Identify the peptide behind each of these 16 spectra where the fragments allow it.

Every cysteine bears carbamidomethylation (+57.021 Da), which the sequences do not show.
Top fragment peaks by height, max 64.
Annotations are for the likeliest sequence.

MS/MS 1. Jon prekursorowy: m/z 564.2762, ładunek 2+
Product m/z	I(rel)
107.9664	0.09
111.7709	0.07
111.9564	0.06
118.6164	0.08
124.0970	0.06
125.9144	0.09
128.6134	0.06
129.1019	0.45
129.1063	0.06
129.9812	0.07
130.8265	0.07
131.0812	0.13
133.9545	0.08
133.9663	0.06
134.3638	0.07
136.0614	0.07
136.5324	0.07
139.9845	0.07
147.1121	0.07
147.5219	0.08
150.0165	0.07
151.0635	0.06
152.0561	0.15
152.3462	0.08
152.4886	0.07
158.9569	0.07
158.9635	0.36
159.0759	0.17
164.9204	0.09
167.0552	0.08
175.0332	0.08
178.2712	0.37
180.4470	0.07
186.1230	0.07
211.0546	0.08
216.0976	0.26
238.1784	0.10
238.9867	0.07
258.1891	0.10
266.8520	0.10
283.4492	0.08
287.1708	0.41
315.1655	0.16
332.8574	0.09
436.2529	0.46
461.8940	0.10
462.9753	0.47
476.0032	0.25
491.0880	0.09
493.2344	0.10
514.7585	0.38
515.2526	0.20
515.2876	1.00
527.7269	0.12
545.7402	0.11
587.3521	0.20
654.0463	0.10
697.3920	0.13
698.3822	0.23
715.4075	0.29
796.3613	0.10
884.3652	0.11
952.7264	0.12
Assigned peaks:
147.1121,y1 +K
159.0759,b2 +SA
216.0976,b3 +G
315.1655,b4 +V
129.1019,y1-H2O
587.3521,y6-H3PO4
715.4075,y7-H3PO4
796.3613,y7-NH3
436.2529,y9-H3PO4++
131.0812,a2
287.1708,a4
515.2876,precursor-H3PO4++
Putative IDs:
- SAGVQGSKVS(+79.97)K (favoured)
- SAGVQGS(+79.97)KVSK (outside chance)
Observed mass: 1126.538 Da

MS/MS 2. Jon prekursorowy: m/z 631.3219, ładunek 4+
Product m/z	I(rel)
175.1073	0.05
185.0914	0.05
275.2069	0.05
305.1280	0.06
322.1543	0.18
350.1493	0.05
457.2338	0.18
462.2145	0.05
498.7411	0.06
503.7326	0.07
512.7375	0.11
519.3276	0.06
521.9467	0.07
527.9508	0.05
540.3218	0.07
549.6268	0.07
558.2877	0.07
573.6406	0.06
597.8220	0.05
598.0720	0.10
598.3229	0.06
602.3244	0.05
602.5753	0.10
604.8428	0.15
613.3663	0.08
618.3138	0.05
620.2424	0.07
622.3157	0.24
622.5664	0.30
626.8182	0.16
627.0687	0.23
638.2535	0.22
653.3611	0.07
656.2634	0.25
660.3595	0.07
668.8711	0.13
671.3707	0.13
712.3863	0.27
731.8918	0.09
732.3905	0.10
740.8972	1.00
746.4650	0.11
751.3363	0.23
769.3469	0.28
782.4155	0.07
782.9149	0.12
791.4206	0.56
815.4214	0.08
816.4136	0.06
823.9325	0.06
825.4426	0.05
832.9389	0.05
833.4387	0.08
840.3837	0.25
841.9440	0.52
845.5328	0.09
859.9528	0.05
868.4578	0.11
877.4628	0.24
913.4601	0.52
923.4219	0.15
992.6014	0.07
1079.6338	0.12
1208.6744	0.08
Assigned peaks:
275.2069,y2 +KK
519.3276,y4 +PF
746.4650,y6 +AR
845.5328,y7 +V
992.6014,y8 +F
1079.6338,y9 +S
540.3218,y9++
1208.6744,y10 +E
604.8428,y10++
668.8711,y11++ +Q
712.3863,y12++ +S
740.8972,y13++ +G
791.4206,y14++ +T
527.9508,y14+++
841.9440,y15++ +T
877.4628,y16++ +A
656.2634,b6
769.3469,b7 +I
840.3837,b8 +A
660.3595,y11-NH3++
731.8918,y13-H2O++
732.3905,y13-NH3++
782.4155,y14-H2O++
782.9149,y14-NH3++
832.9389,y15-H2O++
833.4387,y15-NH3++
868.4578,y16-H2O++
558.2877,b6-H3PO4
638.2535,b6-H2O
671.3707,b7-H3PO4
751.3363,b7-H2O
923.4219,b9-H2O
462.2145,b9-H2O++
512.7375,b10-H2O++
626.8182,precursor-H2O++++
627.0687,precursor-NH3++++
Putative IDs:
- KVSS(+79.97)SSIATTGSQESFVARPFKK (uncertain)
- KVS(+79.97)SSSIATTGSQESFVARPFKK (uncertain)
- KVSSS(+79.97)SIATTGSQESFVARPFKK (outside chance)
Observed mass: 2521.258 Da

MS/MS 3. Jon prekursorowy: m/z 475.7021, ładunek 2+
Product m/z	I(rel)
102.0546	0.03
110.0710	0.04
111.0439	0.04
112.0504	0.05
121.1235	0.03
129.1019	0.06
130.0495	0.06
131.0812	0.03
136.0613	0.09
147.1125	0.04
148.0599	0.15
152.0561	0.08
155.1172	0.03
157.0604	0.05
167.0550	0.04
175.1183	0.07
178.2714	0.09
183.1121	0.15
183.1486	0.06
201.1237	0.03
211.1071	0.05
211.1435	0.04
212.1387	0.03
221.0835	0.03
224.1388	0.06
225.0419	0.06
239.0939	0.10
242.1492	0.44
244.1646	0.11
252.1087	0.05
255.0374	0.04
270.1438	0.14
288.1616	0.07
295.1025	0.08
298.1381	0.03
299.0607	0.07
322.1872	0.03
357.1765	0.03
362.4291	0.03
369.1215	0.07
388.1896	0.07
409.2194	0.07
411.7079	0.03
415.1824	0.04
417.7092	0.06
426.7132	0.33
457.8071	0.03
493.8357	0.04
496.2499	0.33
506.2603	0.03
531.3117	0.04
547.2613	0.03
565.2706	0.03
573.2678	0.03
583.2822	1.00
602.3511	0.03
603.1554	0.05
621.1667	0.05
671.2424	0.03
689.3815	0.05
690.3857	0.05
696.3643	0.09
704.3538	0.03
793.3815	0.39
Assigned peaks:
175.1183,y1 +R
322.1872,y2 +F
409.2194,y3 +S
496.2499,y4 +S
583.2822,y5 +S
696.3643,y6 +L
255.0374,b2 +S(+79.97)S
565.2706,y5-H2O
157.0604,b2-H3PO4
270.1438,b3-H3PO4
357.1765,b4-H3PO4
426.7132,precursor-H3PO4++
Putative IDs:
- S(+79.97)SLSSSFR (uncertain)
- SS(+79.97)LSSSFR (uncertain)
Observed mass: 949.390 Da

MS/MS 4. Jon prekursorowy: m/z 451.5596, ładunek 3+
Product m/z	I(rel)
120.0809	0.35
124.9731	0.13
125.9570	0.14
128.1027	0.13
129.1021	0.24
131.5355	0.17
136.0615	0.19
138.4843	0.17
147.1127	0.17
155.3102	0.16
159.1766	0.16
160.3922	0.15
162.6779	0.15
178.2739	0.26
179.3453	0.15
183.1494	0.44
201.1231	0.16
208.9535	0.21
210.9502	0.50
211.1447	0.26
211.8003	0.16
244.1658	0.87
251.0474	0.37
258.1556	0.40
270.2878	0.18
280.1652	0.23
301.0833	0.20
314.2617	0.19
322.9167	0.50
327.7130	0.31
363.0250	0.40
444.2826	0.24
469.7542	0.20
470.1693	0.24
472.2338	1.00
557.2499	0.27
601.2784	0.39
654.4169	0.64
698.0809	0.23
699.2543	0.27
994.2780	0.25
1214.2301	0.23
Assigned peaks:
147.1127,y1 +K
244.1658,y2 +P
444.2826,y4 +SI
654.4169,y6 +PL
327.7130,y6++
258.1556,b2 +RT
699.2543,b5 +T(+79.97)ME
129.1021,y1-H2O
472.2338,b4-H3PO4
601.2784,b5-H3PO4
Putative IDs:
- RTT(+79.97)MEPLSIPK (probable)
- RT(+79.97)TMEPLSIPK (outside chance)
Molecular formula: C55H98N15O20PS
Bonds covered: 5 of 10
Observed mass: 1351.657 Da

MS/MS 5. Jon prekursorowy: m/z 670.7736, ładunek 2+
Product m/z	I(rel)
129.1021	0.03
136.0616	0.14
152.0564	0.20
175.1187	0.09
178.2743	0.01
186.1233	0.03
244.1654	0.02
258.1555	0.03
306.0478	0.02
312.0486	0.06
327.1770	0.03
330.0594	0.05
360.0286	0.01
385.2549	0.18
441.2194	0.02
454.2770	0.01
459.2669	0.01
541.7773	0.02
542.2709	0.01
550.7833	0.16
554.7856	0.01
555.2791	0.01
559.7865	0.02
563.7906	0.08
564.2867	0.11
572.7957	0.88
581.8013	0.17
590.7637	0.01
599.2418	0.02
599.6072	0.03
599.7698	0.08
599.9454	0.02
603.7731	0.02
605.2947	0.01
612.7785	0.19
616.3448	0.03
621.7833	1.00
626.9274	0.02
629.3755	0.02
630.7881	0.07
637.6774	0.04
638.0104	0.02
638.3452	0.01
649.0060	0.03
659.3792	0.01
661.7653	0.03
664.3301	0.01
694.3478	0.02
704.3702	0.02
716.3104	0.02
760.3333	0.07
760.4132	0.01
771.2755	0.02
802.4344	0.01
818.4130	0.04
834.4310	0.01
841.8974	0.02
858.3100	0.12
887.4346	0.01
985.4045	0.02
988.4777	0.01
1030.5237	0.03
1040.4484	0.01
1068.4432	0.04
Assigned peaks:
175.1187,y1 +R
385.2549,y3 +PL
258.1555,b2 +RT
454.2770,y4-H3PO4
704.3702,y6-H3PO4
818.4130,y7-H3PO4
985.4045,y8-H3PO4
327.1770,b3-H3PO4
441.2194,b4-H3PO4
771.2755,b6-H2O
858.3100,b7-H3PO4
1068.4432,b9-H3PO4
621.7833,precursor-H3PO4++
661.7653,precursor-H2O++
Putative IDs:
- RTS(+79.97)NSYS(+79.97)PLR (probable)
- RTS(+79.97)NS(+79.97)YSPLR (outside chance)
Molecular formula: C49H83N17O23P2
Bonds covered: 3 of 9
Observed mass: 1339.533 Da

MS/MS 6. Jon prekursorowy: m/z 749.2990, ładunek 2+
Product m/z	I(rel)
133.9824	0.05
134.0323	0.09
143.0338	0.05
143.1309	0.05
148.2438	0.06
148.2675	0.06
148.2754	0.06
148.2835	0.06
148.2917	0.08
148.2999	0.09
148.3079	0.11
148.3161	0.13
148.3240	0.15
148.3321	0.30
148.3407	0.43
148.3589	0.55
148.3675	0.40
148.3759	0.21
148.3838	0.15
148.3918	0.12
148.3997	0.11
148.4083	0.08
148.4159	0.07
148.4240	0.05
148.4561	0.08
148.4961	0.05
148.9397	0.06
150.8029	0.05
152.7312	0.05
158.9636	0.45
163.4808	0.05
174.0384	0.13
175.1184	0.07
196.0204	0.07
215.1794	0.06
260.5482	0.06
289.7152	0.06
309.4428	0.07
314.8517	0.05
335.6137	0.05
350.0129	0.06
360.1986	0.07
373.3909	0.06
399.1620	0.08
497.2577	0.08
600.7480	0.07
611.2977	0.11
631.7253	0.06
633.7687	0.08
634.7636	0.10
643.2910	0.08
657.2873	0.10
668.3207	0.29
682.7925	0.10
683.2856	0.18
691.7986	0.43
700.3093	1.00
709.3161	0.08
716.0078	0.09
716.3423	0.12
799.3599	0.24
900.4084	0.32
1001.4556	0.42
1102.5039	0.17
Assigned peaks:
175.1184,y1 +R
360.1986,y3 +NA
497.2577,y4 +H
611.2977,y5 +N
668.3207,y6 +G
799.3599,y7 +M
900.4084,y8 +T
1001.4556,y9 +T
1102.5039,y10 +T
643.2910,y12-H3PO4++
399.1620,b4-H3PO4
700.3093,precursor-H3PO4++
Putative IDs:
- NS(+79.97)NTTTMGNHNAR (probable)
Molecular formula: C53H89N22O25PS
Bonds covered: 9 of 12
Observed mass: 1496.583 Da

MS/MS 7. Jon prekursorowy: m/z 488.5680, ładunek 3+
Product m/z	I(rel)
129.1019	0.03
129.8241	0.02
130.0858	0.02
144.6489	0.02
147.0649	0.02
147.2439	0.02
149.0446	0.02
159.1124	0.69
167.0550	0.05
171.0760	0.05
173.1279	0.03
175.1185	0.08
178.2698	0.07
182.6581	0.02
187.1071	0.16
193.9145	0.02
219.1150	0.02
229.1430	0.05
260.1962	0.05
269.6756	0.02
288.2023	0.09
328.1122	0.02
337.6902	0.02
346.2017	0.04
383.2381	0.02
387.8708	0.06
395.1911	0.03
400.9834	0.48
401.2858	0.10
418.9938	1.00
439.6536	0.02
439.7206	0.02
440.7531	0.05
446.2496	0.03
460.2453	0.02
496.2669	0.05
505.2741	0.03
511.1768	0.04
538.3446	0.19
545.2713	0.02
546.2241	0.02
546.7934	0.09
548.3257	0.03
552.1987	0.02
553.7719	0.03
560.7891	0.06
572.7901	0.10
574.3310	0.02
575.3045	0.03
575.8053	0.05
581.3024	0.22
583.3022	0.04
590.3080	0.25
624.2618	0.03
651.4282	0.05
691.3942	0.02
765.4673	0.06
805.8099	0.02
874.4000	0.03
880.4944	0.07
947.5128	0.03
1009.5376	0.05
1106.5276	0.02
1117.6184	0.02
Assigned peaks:
175.1185,y1 +R
288.2023,y2 +L
401.2858,y3 +L
538.3446,y4 +H
269.6756,y4++
651.4282,y5 +I
765.4673,y6 +N
383.2381,y6++
880.4944,y7 +D
440.7531,y7++
1009.5376,y8 +E
505.2741,y8++
187.1071,b2 +SV
496.2669,y8-H2O++
546.7934,y9-H3PO4++
590.3080,y10-H3PO4++
159.1124,a2
Putative IDs:
- SVST(+79.97)EDNIHLLR (favoured)
- SVS(+79.97)TEDNIHLLR (outside chance)
Observed mass: 1462.682 Da

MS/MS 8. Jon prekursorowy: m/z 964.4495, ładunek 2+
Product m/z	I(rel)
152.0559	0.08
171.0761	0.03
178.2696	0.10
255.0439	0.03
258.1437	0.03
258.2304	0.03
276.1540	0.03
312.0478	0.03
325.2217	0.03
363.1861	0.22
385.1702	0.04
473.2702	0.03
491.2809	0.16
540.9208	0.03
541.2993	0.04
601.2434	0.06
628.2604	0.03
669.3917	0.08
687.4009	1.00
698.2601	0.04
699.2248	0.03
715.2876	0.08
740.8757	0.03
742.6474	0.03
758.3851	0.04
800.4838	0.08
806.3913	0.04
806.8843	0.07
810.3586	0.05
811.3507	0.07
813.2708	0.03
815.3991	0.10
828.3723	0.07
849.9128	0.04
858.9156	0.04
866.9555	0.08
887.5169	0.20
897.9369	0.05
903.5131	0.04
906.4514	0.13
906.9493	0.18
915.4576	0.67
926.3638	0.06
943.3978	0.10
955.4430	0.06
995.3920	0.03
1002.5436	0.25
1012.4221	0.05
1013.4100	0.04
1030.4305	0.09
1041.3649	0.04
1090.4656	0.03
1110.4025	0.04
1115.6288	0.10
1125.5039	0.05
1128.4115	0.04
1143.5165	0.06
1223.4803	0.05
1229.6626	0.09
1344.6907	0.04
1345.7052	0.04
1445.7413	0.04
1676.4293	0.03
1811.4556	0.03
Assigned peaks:
276.1540,y2 +EK
363.1861,y3 +S
491.2809,y4 +K
687.4009,y6 +PV
800.4838,y7 +I
887.5169,y8 +S
1002.5436,y9 +D
1115.6288,y10 +L
1229.6626,y11 +N
1344.6907,y12 +D
1445.7413,y13 +T
806.8843,y14++ +S(+79.97)
699.2248,b6
813.2708,b7 +N
1041.3649,b9 +LD
1128.4115,b10 +S
258.1437,y2-H2O
473.2702,y4-H2O
669.3917,y6-H2O
815.3991,y15-H3PO4++
858.9156,y16-H3PO4++
385.1702,b4-H3PO4
601.2434,b6-H3PO4
715.2876,b7-H3PO4
828.3723,b8-H3PO4
943.3978,b9-H3PO4
1030.4305,b10-H3PO4
1110.4025,b10-H2O
1143.5165,b11-H3PO4
1223.4803,b11-H2O
915.4576,precursor-H3PO4++
955.4430,precursor-H2O++
325.2217,int PVK
541.2993,int PVKSE
1345.7052,y12 M+1
Putative IDs:
- LSDS(+79.97)TDNLDSIPVKSEK (probable)
Molecular formula: C77H131N20O35P
Bonds covered: 12 of 16
Observed mass: 1926.884 Da

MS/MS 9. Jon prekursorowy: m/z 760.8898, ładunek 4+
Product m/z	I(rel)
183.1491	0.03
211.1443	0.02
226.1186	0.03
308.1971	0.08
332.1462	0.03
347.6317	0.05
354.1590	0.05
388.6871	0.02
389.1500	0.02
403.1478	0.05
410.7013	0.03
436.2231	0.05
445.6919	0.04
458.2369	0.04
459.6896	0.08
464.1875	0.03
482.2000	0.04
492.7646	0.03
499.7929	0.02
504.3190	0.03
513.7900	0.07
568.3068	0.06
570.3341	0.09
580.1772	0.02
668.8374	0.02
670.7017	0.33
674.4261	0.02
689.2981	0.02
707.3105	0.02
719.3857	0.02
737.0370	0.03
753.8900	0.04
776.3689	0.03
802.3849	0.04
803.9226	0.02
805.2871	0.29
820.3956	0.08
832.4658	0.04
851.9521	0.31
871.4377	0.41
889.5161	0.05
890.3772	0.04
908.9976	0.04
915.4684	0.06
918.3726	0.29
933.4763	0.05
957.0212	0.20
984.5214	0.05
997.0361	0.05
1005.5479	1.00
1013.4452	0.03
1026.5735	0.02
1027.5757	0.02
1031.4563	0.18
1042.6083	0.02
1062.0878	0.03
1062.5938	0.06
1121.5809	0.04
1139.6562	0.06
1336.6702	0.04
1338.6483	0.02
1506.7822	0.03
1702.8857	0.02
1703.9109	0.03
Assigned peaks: no ion series assigned
Putative IDs: unknown
Observed mass: 3039.530 Da

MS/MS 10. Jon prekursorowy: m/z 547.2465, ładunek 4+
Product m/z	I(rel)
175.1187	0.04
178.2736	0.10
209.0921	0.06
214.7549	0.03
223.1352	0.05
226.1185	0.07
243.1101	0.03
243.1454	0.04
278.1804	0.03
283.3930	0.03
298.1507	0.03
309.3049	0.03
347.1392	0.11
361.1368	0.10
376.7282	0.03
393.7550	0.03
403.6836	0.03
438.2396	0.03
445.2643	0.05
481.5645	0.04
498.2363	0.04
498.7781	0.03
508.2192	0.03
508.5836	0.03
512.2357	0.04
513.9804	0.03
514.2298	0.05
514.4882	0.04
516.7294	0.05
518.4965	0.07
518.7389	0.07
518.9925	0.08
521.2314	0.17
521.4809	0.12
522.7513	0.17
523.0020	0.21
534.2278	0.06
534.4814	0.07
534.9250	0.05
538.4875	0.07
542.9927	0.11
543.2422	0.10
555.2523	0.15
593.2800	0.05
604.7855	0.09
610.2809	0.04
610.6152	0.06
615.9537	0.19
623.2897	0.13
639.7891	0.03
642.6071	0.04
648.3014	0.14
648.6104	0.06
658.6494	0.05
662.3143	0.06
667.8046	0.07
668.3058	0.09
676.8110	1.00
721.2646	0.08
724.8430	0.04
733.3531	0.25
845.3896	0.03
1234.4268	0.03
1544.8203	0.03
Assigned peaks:
175.1187,y1 +R
445.2643,y3 +RN
223.1352,y3++
555.2523,y10++
604.7855,y11++ +V
648.3014,y12++ +S
676.8110,y13++ +G
733.3531,y14++ +I
534.9250,y15+++ +H
648.6104,y18+++ +S(+79.97)SS
518.7389,y19++++ +K
243.1454,b2 +NK
721.2646,b6
361.1368,b6++
667.8046,y13-H2O++
724.8430,y14-NH3++
226.1185,b2-NH3
623.2897,b6-H3PO4
522.7513,precursor-H3PO4++++
542.9927,precursor-NH3++++
518.9925,y19++++ M+1
523.0020,precursor-H3PO4++++ M+1
543.2422,precursor-NH3++++ M+1
668.3058,y13-H2O++ M+1
Putative IDs:
- NKS(+79.97)SSHIGSVSNSSSSDRNR (uncertain)
- NKSS(+79.97)SHIGSVSNSSSSDRNR (uncertain)
Observed mass: 2184.957 Da

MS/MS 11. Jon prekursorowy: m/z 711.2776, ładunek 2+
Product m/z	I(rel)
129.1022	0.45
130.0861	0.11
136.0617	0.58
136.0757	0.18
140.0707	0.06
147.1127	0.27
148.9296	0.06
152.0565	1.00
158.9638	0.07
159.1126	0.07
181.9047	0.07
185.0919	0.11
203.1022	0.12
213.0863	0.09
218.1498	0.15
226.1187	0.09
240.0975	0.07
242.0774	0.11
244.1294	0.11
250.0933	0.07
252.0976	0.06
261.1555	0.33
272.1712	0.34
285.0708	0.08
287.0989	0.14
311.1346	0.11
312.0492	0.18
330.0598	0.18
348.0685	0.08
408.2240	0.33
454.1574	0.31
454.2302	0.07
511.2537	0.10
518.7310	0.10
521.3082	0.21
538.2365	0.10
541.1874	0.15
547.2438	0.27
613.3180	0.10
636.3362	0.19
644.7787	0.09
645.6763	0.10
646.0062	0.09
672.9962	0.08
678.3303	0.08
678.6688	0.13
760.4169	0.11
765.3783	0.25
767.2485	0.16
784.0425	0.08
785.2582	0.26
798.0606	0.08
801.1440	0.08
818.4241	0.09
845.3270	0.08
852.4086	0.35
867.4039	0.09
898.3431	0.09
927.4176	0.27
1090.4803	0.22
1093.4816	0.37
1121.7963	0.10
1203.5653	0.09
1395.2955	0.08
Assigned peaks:
147.1127,y1 +K
261.1555,y2 +N
408.2240,y3 +F
521.3082,y4 +L
636.3362,y5 +D
765.3783,y6 +E
852.4086,y7 +S
129.1022,y1-H2O
130.0861,y1-NH3
244.1294,y2-NH3
518.7310,y9-H3PO4++
1093.4816,y10-H3PO4
547.2438,y10-H3PO4++
213.0863,b2-H2O
203.1022,a2
Putative IDs:
- ETGS(+79.97)DSEDLFNK (secure)
Molecular formula: C55H85N14O28P
Bonds covered: 7 of 11
Observed mass: 1420.541 Da

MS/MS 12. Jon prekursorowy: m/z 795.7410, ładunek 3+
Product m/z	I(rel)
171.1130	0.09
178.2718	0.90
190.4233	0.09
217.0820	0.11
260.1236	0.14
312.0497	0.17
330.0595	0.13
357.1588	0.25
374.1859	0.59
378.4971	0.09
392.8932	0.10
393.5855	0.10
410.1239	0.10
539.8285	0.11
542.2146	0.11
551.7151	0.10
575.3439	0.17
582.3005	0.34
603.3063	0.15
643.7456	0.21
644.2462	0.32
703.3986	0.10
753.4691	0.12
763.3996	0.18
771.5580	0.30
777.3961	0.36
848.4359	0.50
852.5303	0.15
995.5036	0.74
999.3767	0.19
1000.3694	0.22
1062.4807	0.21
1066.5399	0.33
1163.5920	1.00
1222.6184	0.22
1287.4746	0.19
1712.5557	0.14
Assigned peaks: no ion series assigned
Putative IDs: no peptide assigned
Observed mass: 2384.201 Da

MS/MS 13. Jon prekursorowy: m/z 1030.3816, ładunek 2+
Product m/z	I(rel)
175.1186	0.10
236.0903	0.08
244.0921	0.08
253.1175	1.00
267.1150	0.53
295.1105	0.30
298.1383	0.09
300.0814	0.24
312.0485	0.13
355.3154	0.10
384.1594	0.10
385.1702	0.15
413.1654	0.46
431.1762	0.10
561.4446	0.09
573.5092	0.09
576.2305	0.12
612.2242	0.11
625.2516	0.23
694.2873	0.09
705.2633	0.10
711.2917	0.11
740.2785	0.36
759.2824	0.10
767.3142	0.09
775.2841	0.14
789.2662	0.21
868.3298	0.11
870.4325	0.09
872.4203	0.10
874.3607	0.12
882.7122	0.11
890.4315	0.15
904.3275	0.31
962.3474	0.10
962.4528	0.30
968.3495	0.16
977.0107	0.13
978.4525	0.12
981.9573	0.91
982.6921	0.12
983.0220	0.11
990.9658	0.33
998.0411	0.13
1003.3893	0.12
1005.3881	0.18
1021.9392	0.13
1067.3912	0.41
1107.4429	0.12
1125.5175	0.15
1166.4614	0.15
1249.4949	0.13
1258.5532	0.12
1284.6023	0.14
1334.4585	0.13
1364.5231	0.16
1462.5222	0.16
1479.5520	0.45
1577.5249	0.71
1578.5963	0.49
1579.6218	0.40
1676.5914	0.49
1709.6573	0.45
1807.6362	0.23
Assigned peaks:
253.1175,y2 +YA
384.1594,y3 +M
1577.5249,b12
789.2662,b12++
1676.5914,b13 +V
1807.6362,b14 +M
904.3275,b14++
300.0814,b3-H3PO4
413.1654,b4-H3PO4
576.2305,b5-H3PO4
705.2633,b6-H3PO4
868.3298,b7-H3PO4
1005.3881,b8-H3PO4
1364.5231,b11-H3PO4
1479.5520,b12-H3PO4
740.2785,b12-H3PO4++
1709.6573,b14-H3PO4
267.1150,int MY-CO
295.1105,int MY
Putative IDs:
- DDS(+79.97)LYEYHTEEDVMYA (probable)
- DDSLYEYHT(+79.97)EEDVMYA (outside chance)
Molecular formula: C86H119N18O37PS
Bonds covered: 3 of 15
Observed mass: 2058.749 Da

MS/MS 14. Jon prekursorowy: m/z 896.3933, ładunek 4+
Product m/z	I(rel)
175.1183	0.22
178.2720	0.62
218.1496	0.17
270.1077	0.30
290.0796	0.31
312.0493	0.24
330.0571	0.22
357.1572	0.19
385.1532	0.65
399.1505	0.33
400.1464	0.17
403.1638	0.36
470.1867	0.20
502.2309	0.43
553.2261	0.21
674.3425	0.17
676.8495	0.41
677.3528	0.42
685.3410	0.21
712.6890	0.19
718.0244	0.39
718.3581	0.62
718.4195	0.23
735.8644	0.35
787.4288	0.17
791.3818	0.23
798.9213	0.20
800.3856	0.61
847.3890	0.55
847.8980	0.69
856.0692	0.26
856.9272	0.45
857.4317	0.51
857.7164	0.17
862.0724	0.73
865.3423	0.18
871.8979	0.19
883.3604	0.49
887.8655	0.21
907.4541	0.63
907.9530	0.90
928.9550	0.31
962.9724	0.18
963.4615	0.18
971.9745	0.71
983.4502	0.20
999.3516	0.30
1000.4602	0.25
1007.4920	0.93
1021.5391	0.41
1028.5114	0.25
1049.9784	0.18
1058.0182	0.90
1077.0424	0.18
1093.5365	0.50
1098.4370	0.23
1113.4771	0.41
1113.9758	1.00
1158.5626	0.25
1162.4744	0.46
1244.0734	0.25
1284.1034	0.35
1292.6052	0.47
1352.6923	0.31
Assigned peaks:
175.1183,y1 +R
718.4195,y6
685.3410,y12++
735.8644,y13++ +T
800.3856,y14++ +E
856.9272,y15++ +I
907.4541,y16++ +T
971.9745,y17++ +E
1007.4920,y18++ +A
1058.0182,y19++ +T
1093.5365,y20++ +A
1244.0734,y23++ +GDE
1292.6052,y24++ +P
862.0724,y24+++
290.0796,b2 +EC
403.1638,b3 +I
502.2309,b4 +V
999.3516,b8
791.3818,y14-H2O++
962.9724,y17-H2O++
963.4615,y17-NH3++
1284.1034,y24-NH3++
385.1532,b3-H2O
871.8979,precursor-H3PO4++++
270.1077,int PGD
399.1505,int PGDE
470.1867,int PGDEA
857.4317,y15++ M+1
907.9530,y16++ M+1
Putative IDs:
- ECIVSS(+79.97)DQPGDEATAETIETANAEEHSNTLKR (favoured)
- ECIVS(+79.97)SDQPGDEATAETIETANAEEHSNTLKR (outside chance)
Observed mass: 3581.544 Da

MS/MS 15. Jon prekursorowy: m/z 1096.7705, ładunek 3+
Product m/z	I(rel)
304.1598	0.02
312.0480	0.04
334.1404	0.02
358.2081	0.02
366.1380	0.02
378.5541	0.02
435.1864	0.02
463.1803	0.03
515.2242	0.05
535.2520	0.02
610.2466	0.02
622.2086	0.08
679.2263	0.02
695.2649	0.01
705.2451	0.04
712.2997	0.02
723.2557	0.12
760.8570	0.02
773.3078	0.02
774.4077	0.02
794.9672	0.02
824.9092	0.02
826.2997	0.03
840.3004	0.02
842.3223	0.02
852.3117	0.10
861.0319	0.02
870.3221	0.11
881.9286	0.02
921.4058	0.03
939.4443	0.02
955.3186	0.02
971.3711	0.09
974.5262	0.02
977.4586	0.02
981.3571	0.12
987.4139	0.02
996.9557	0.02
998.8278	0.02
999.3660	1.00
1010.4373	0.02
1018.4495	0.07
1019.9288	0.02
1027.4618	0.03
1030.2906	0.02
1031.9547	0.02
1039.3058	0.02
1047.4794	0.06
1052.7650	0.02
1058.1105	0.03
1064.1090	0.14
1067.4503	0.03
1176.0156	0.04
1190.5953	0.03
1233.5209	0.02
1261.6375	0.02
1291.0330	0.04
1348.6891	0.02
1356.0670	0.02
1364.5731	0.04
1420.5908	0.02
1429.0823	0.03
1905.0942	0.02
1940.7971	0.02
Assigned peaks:
304.1598,y2 +ER
774.4077,y6
974.5262,y8 +TV
1190.5953,y10 +SE
1261.6375,y11 +A
760.8570,y14++ +GDS
824.9092,y15++ +K
881.9286,y16++ +N
939.4443,y17++ +D
996.9557,y18++ +D
1176.0156,y21++ +NED
1233.5209,y22++ +D
1291.0330,y23++ +D
1364.5731,y24++ +F
1429.0823,y25++ +E
1356.0670,y24-NH3++
1420.5908,y25-NH3++
334.1404,b3-H3PO4
463.1803,b4-H3PO4
610.2466,b5-H3PO4
840.3004,b7-H3PO4
1064.1090,precursor-H3PO4+++
Putative IDs:
- S(+79.97)YTEFDDNEDDDNKGDSASETVNKVEER (favoured)
- SYT(+79.97)EFDDNEDDDNKGDSASETVNKVEER (outside chance)
Observed mass: 3287.290 Da

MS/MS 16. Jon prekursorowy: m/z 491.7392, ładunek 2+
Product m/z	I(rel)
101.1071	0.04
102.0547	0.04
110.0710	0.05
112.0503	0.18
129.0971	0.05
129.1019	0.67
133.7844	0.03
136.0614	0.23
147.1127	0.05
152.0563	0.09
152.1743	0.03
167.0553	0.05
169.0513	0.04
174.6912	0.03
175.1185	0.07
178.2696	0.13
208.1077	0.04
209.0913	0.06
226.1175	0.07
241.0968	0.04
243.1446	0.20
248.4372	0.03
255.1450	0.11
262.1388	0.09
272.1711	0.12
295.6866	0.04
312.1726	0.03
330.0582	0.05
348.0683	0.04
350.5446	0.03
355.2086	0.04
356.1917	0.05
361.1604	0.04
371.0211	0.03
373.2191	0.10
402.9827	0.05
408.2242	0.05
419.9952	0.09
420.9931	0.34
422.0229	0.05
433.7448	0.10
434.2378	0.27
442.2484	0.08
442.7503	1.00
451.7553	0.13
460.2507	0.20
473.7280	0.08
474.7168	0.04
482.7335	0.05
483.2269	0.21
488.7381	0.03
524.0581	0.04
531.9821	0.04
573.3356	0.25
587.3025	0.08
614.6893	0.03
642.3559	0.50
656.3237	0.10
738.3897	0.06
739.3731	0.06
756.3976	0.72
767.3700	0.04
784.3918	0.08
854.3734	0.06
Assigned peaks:
175.1185,y1 +R
272.1711,y2 +P
373.2191,y3 +T
460.2507,y4 +S
573.3356,y5 +L
854.3734,y7 +NS(+79.97)
243.1446,b2 +KN
255.1450,y2-NH3
355.2086,y3-H2O
356.1917,y3-NH3
642.3559,y6-H3PO4
756.3976,y7-H3PO4
226.1175,b2-NH3
101.1071,a1
442.7503,precursor-H3PO4++
482.7335,precursor-H2O++
483.2269,precursor-NH3++
Putative IDs:
- KNS(+79.97)LSTPR (secure)
Molecular formula: C37H68N13O16P
Bonds covered: 7 of 7
Observed mass: 981.464 Da

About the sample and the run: Organisms in this study: Saccharomyces cerevisiae and Homo sapiens. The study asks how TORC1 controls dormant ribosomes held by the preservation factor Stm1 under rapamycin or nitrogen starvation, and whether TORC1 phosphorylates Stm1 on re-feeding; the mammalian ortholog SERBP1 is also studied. Cells lysed in guanidine HCl, reduced, alkylated with chloroacetamide, trypsin digested, C18 desalted, Fe(III)-IMAC phosphopeptide enrichment; EASY-nLC 1200 C18 nanoLC, Orbitrap Fusion Lumos DDA with HCD and Orbitrap MS2. Instrument = Orbitrap Fusion Lumos.